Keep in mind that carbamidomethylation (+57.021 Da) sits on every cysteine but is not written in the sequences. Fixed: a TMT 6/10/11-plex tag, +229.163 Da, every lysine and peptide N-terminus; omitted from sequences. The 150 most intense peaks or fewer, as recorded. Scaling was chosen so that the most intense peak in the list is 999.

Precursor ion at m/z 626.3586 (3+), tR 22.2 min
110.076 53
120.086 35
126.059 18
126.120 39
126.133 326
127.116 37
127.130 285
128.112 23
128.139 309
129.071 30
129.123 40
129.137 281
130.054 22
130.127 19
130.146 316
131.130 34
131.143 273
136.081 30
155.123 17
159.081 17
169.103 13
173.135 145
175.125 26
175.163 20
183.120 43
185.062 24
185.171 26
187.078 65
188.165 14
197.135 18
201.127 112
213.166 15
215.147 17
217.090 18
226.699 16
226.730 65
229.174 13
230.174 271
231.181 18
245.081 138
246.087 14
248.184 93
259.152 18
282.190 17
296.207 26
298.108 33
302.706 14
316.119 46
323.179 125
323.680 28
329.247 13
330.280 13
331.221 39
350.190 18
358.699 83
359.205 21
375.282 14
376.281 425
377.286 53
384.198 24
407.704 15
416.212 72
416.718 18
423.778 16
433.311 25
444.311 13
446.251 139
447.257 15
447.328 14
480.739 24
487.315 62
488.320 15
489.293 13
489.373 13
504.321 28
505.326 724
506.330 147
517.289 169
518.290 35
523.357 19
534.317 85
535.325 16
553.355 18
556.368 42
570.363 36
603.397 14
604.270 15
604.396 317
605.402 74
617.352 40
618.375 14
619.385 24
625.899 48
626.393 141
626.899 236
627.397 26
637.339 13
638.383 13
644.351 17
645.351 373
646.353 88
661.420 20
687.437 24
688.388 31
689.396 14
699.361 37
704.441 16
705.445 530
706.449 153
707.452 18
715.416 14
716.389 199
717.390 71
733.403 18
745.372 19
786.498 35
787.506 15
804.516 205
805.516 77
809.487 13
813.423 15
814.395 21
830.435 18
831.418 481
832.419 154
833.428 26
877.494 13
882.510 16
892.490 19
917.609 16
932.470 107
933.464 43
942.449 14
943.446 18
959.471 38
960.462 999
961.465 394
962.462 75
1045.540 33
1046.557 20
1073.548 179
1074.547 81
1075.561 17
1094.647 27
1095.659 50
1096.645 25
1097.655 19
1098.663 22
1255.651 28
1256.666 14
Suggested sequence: TDAQADEIVTVEK
Match confidence: 99%
Molecular formula: C75[13C]8H139N17[15N]2O29; Theoretical neutral mass: 1876.0195 Da; Mass error: +18.3 ppm; Intensity explained: 80%
Ion assignments: 126.12 reporter; 126.13 reporter; 127.13 reporter; 128.14 reporter; 129.14 reporter; 130.15 reporter; 131.14 reporter; 159.08 internal DA-CO; 173.14 internal VT-CO; 183.12 internal VT-H2O; 185.17 internal IV-CO; 187.08 internal DA; 201.13 internal VT; 213.17 internal IV; 217.09 internal DE-CO; 230.17 tag ion; 231.18 tag ion isotope; 245.08 internal DE; 246.09 internal DE isotope; 298.11 internal ADE-H2O; 302.71 y_3++; 316.12 internal ADE; 331.22 b_1+; 376.28 y_1+; 377.29 y_1+ isotope; 446.25 b_2+; 447.26 b_2+ isotope; 487.32 y_2-H2O+; 488.32 y_2-H2O+ isotope; 489.29 a_3+; 505.33 y_2+; 506.33 y_2+ isotope; 517.29 b_3+; 518.29 b_3+ isotope; 604.40 y_3+; 605.40 y_3+ isotope; 617.35 a_4+; 645.35 b_4+; 646.35 b_4+ isotope; 687.44 y_4-H2O+; 688.39 a_5+; 689.40 a_5+ isotope; 699.36 b_5-NH3+; 705.45 y_4+; 706.45 y_4+ isotope; 707.45 y_4+ 2nd isotope; 716.39 b_5+; 717.39 b_5+ isotope; 786.50 y_5-H2O+; 787.51 y_5-H2O+ isotope; 804.52 y_5+; 805.52 y_5+ isotope; 814.40 b_6-NH3+; 831.42 b_6+; 832.42 b_6+ isotope; 833.43 b_6+ 2nd isotope; 917.61 y_6+; 932.47 a_7+; 933.46 a_7+ isotope; 942.45 b_7-H2O+; 960.46 b_7+; 961.47 b_7+ isotope; 962.46 b_7+ 2nd isotope; 1045.54 a_8+; 1046.56 a_8+ isotope; 1073.55 b_8+; 1074.55 b_8+ isotope; 1075.56 b_8+ 2nd isotope; 1255.65 b_10-H2O+; 1256.67 b_10-H2O+ isotope

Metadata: Sample origin: Arabidopsis thaliana. The study compares the proteome response to endoplasmic reticulum stress, induced by tunicamycin, in seedlings of two Arabidopsis ecotypes (Col and Ler) differing in stress sensitivity, with a bzip28 bzip60 double mutant in the Col background as a further control. Untreated and treated seedlings were analysed in three biological replicates using TMT isobaric labelling, so each run holds a mix of conditions. Sample conditions: material: whole seedlings. Proteolysis: trypsin. Run on Q Exactive, fragmented with HCD.